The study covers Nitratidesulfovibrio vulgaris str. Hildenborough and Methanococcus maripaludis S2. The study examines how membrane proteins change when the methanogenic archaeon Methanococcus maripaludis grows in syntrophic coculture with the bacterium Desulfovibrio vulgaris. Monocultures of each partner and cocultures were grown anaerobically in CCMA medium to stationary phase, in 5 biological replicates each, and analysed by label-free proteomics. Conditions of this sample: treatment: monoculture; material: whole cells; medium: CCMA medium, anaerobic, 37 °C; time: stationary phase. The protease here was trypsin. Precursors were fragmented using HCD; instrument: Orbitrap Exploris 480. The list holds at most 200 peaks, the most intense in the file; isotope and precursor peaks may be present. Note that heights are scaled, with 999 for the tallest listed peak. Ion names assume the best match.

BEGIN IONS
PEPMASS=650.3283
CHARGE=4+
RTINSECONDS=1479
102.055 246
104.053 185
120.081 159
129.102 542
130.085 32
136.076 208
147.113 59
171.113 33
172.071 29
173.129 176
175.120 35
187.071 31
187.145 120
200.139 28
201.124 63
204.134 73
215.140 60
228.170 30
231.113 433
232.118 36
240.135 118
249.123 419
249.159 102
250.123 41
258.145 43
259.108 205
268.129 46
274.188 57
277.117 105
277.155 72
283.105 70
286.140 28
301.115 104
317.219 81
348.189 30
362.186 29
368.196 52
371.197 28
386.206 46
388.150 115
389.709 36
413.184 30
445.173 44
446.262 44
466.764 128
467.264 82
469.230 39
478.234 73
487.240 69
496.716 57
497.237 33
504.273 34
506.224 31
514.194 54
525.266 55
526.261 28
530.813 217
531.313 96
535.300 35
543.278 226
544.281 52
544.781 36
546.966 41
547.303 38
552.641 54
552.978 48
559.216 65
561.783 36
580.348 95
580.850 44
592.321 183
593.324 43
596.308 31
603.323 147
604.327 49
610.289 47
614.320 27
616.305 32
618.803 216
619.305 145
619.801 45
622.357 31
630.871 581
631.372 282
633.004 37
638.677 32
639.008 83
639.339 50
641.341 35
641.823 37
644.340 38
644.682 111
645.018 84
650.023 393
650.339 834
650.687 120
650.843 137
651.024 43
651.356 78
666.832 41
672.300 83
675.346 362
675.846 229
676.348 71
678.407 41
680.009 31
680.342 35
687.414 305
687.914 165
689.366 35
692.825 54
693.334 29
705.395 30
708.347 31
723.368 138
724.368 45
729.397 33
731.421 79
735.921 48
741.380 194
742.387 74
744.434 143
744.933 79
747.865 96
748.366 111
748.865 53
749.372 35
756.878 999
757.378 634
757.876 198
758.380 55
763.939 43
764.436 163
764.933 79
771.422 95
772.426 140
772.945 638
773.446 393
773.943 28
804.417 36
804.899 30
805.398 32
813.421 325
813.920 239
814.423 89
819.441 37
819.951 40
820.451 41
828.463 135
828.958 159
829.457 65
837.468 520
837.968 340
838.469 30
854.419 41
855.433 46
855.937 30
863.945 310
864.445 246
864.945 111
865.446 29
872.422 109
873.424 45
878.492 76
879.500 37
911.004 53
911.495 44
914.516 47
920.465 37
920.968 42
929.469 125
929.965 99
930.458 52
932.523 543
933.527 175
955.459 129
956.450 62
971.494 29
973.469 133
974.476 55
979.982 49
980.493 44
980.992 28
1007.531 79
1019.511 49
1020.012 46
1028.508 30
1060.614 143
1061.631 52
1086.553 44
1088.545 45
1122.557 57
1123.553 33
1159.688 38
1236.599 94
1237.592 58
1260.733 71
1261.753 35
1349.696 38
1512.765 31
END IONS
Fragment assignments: 102.055 = Imm-E, 104.053 = Imm-M, 120.081 = Imm-F, 129.102 = y1-H2O, 130.085 = y1-NH3, 136.076 = Imm-Y, 147.113 = y1, 240.135 = b2-H2O, 258.145 = b2, 268.129 = internal-PST-H2O, 286.140 = internal-PST, 362.186 = b7-H2O++, 371.197 = b7++, 478.234 = b9-H2O++, 487.240 = b9++, 504.273 = y8++, 506.224 = internal-YLND, 525.266 = b5-H2O, 543.278 = b5, 544.281 = internal-PTMTI, 561.783 = y9++, 603.323 = y5, 604.327 = y5 isotope, 610.289 = y10-NH3++, 616.305 = b11-H2O++, 618.803 = y10++, 619.305 = y10++ isotope, 619.801 = y10++ 2nd isotope, 666.832 = y11-NH3++, 675.346 = y11++, 675.846 = y11++ isotope, 676.348 = y11++ 2nd isotope, 723.368 = b7-H2O, 724.368 = b7-H2O isotope, 731.421 = y6, 741.380 = b7, 742.387 = b7 isotope, 748.366 = y12-NH3++, 748.865 = y12-NH3++ isotope, 749.372 = y12-NH3++ 2nd isotope, 756.878 = y12++, 757.378 = y12++ isotope, 757.876 = y12++ 2nd isotope, 758.380 = y12++ 3rd isotope, 804.417 = y13-H2O++, 804.899 = y13-NH3++, 805.398 = y13-NH3++ isotope, 813.421 = y13++, 813.920 = y13++ isotope, 814.423 = y13++ 2nd isotope, 855.433 = y14-NH3++, 855.937 = y14-NH3++ isotope, 863.945 = y14++, 864.445 = y14++ isotope, 864.945 = y14++ 2nd isotope, 865.446 = y14++ 3rd isotope, 872.422 = b8, 873.424 = b8 isotope, 878.492 = y7, 879.500 = y7 isotope, 920.465 = y15-H2O++, 920.968 = y15-H2O++ isotope, 929.469 = y15++, 929.965 = y15++ isotope, 955.459 = b9-H2O, 956.450 = b9-NH3, 973.469 = b9, 974.476 = b9 isotope, 979.982 = y16++, 1007.531 = y8, 1019.511 = y17-H2O++, 1020.012 = y17-H2O++ isotope, 1028.508 = y17++, 1086.553 = b10, 1122.557 = y9, 1123.553 = y9 isotope, 1236.599 = y10, 1237.592 = y10 isotope, 1349.696 = y11
First choice: KEPSTPTMTIYLNDEFKGNREK 99%
Mods: none; Theoretical neutral mass: 2597.2796 Da; Mass error: +1.7 ppm; Intensity explained: 42%; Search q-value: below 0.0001; Protein: DNA-directed RNA polymerase subunit Rpo1C (rpo1C, Q6LXI7); Organism: Methanococcus maripaludis; Observed mass: 2597.284 Da; Residues the ladder does not order: K1-E2, P3-T5, G18-E21
Probably co-isolated: EFEGNITVKPNFKELGK/3 at m/z 650.69, with 204.134 = y2, 277.117 = b2, 317.219 = y3, 446.262 = y4, 932.523 = y8, 1060.614 = y9, 1159.688 = y10, 1260.733 = y11